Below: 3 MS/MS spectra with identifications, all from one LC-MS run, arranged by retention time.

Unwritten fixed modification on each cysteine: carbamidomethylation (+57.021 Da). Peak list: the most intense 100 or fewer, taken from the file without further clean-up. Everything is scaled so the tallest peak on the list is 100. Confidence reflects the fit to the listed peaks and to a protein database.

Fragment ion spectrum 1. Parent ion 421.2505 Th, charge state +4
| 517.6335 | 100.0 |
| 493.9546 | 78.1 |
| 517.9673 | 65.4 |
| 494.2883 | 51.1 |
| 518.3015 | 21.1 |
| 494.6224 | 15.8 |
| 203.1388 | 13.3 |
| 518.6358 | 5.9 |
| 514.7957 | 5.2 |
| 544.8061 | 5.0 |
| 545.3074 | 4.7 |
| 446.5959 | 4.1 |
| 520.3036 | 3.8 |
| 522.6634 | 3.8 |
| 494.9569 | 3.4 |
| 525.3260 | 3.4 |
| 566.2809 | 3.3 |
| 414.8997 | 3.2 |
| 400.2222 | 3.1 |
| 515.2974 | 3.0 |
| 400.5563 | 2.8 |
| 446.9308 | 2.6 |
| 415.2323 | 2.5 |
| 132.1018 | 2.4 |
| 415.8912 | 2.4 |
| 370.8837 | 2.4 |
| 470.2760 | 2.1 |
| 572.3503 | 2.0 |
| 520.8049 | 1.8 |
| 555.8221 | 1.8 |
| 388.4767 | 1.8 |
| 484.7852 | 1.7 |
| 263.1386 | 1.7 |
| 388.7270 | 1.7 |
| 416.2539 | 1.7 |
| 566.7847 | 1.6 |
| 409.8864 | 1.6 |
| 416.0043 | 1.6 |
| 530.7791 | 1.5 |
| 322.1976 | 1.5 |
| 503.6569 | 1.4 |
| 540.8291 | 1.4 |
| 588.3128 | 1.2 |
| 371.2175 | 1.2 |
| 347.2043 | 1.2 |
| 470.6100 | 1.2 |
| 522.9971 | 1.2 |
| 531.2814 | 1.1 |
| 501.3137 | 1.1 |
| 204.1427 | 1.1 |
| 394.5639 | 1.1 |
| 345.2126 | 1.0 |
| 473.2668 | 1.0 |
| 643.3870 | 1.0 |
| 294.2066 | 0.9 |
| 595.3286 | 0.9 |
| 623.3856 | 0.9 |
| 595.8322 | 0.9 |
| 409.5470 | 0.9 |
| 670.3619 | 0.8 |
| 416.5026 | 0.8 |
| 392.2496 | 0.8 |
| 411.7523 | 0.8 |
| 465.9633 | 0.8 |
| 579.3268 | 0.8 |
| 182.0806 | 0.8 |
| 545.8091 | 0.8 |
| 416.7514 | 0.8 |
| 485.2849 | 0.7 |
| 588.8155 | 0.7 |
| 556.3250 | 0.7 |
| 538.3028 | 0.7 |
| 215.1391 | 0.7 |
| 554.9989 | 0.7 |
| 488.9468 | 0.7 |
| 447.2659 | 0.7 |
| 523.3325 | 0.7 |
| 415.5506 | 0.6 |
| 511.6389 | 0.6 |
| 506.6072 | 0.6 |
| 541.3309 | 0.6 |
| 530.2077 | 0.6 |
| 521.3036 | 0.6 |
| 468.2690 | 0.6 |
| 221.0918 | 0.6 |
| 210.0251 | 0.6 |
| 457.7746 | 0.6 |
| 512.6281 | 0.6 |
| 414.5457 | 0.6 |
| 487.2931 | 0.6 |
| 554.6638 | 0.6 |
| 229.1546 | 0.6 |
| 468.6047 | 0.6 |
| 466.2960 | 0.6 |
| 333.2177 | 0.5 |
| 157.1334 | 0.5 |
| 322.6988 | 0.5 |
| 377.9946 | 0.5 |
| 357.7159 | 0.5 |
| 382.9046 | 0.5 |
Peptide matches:
- AAKTAAARGAVAAARAAAL - 90%
Calculated monoisotopic mass: 1680.9747 Da
Peak annotations: 517.6335: b18+++, 493.9546: b17+++, 517.9673: b18+++ isotope, 494.2883: b17+++ isotope, 518.3015: b18+++ 2nd isotope, 494.6224: b17+++ 2nd isotope, 203.1388: y2, 518.6358: b18+++ 3rd isotope, 446.5959: b15+++, 520.3036: b12++, 494.9569: b17+++ 3rd isotope, 446.9308: b15+++ isotope, 132.1018: y1, 370.8837: b13+++, 470.2760: b16+++, 572.3503: y6, 520.8049: b12++ isotope, 555.8221: b13++, 484.7852: b11++, 322.1976: y7++, 371.2175: b13+++ isotope, 347.2043: b12+++, 470.6100: b16+++ isotope, 501.3137: y5, 204.1427: y2 isotope, 394.5639: b14+++, 345.2126: y4, 643.3870: y7, 485.2849: b11++ isotope, 556.3250: b13++ isotope, 447.2659: b15+++ 2nd isotope, 521.3036: b12++ 2nd isotope, 322.6988: y7++ isotope, 357.7159: y8++

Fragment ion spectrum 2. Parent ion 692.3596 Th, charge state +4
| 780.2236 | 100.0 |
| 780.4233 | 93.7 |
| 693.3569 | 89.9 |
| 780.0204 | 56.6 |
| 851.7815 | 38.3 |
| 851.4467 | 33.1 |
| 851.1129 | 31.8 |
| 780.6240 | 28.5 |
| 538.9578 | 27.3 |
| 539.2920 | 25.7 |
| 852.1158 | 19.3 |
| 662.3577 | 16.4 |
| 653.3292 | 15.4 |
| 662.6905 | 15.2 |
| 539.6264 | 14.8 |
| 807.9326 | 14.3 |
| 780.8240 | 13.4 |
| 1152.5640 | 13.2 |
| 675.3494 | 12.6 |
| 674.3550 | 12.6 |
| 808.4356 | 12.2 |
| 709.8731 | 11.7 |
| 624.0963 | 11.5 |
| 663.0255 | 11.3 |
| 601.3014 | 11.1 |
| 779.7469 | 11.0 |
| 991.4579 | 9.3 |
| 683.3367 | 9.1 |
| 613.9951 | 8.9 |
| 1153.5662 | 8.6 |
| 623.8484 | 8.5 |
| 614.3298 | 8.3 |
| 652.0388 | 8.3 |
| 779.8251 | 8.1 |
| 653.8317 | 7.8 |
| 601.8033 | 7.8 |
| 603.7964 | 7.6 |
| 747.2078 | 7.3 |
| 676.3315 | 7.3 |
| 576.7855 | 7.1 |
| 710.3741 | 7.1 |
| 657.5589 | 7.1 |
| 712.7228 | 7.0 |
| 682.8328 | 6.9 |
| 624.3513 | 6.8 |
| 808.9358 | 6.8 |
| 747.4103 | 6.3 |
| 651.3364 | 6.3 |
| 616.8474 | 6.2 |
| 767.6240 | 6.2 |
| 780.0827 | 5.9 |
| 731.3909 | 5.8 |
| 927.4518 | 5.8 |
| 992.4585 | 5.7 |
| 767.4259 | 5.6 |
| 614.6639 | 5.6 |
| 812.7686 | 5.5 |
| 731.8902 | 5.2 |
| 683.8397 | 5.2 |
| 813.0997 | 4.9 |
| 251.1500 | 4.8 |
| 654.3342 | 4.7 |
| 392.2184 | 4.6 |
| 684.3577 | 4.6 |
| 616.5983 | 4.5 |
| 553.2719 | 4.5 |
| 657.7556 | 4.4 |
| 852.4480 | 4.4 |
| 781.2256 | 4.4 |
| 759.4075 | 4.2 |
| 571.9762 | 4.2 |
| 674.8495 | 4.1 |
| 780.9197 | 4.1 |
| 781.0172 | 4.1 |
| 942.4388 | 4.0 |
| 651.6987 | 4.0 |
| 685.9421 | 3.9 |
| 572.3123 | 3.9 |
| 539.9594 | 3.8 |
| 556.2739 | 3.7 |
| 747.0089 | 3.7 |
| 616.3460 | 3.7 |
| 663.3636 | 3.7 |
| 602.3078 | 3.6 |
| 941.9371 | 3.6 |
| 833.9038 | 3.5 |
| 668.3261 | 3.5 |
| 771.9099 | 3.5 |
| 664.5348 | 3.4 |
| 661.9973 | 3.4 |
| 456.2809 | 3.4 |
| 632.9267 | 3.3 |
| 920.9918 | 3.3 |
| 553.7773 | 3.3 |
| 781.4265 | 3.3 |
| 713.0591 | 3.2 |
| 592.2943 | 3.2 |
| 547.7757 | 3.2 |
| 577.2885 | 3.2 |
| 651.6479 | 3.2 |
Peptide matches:
- SQDVSNPKAPGAPVLVTPGSEARGERF - 90%
Calculated monoisotopic mass: 2765.4097 Da
Peak annotations: 851.7815: y25+++ 2nd isotope, 851.4467: y25+++ isotope, 851.1129: y25+++, 538.9578: y15+++, 539.2920: y15+++ isotope, 852.1158: y25+++ 3rd isotope, 653.3292: y12++, 539.6264: y15+++ 2nd isotope, 807.9326: y15++, 1152.5640: b12, 808.4356: y15++ isotope, 709.8731: y13++, 779.7469: y23+++, 991.4579: y9-NH3, 613.9951: y18+++, 1153.5662: b12 isotope, 614.3298: y18+++ isotope, 653.8317: y12++ isotope, 603.7964: y11++, 576.7855: b12++, 710.3741: y13++ isotope, 712.7228: y21+++, 808.9358: y15++ 2nd isotope, 780.0827: y23+++ isotope, 731.3909: b15++, 927.4518: b9, 992.4585: y9-NH3 isotope, 614.6639: y18+++ 2nd isotope, 812.7686: y24+++, 731.8902: b15++ isotope, 813.0997: y24+++ isotope, 654.3342: y12++ 2nd isotope, 553.2719: y10++, 759.4075: y14++, 539.9594: y15+++ 3rd isotope, 771.9099: b16-H2O++, 553.7773: y10++ isotope, 713.0591: y21+++ isotope, 577.2885: b12++ isotope

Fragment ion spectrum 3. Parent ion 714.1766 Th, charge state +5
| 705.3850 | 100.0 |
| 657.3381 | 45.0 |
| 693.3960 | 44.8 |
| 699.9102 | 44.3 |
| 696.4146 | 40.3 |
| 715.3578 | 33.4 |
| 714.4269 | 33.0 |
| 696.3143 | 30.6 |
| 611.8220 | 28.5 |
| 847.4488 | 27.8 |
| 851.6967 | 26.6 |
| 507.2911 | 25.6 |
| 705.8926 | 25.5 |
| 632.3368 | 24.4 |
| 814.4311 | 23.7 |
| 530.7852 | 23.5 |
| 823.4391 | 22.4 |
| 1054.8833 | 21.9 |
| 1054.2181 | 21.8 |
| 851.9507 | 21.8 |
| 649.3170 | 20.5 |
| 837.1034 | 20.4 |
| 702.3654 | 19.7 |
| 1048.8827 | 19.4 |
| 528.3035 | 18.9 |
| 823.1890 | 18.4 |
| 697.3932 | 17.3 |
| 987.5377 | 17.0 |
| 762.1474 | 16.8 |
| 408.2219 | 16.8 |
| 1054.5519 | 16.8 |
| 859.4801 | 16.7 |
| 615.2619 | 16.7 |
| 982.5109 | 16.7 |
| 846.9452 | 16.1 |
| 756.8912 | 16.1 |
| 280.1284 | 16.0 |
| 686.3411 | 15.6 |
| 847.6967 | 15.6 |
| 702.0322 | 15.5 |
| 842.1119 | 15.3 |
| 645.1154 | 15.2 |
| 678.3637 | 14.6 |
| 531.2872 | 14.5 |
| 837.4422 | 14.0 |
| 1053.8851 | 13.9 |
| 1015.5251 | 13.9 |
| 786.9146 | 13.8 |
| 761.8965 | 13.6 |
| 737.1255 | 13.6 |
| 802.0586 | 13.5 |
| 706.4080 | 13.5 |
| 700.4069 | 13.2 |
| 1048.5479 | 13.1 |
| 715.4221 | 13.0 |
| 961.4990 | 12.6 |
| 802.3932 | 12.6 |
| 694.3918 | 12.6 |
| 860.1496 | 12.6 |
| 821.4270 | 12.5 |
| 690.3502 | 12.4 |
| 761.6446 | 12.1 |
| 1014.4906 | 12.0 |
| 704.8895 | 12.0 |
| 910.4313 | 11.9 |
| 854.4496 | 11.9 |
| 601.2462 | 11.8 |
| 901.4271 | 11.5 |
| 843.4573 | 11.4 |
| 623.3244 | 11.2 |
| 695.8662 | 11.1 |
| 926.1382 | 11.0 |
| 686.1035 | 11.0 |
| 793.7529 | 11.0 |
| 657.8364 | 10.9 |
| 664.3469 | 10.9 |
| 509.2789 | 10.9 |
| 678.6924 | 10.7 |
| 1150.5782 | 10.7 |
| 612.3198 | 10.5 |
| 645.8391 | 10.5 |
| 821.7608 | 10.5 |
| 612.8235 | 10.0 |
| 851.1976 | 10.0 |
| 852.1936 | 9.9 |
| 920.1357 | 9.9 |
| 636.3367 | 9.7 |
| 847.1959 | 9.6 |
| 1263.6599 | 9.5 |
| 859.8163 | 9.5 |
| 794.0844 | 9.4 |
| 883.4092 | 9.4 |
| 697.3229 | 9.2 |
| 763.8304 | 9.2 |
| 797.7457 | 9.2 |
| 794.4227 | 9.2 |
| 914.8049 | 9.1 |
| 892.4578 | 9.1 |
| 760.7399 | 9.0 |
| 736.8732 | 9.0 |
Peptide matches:
- AAKTEDVVFVQTTSADVAKAAGLDAVDTVSVVKNF - 90%
Calculated monoisotopic mass: 3565.8516 Da
Peak annotations: 693.3960: y6, 507.2911: y4, 814.4311: b8, 530.7852: b10++, 702.3654: b21+++ isotope, 408.2219: y3, 280.1284: y2, 702.0322: b21+++, 678.3637: b20+++, 531.2872: b10++ isotope, 961.4990: b9, 695.8662: b13++, 793.7529: y24+++, 678.6924: b20+++ isotope, 636.3367: b12-H2O++, 794.0844: y24+++ isotope, 794.4227: y24+++ 2nd isotope

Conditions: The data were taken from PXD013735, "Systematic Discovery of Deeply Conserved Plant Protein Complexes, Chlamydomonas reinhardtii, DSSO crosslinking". The sample comes from Chlamydomonas reinhardtii. Recorded for this sample: run type: fraction series; strain: UTEX 90; material: whole-cell native extract; treatment: DSSO crosslinking (0.5 mM, 1 hour); extract: size exclusion chromatography fraction of native extract; fraction: SEC fraction 19. Enzymatic digestion was performed using chymotrypsin. The mass spectrometer used was Orbitrap Fusion Lumos, with CID as the fragmentation method.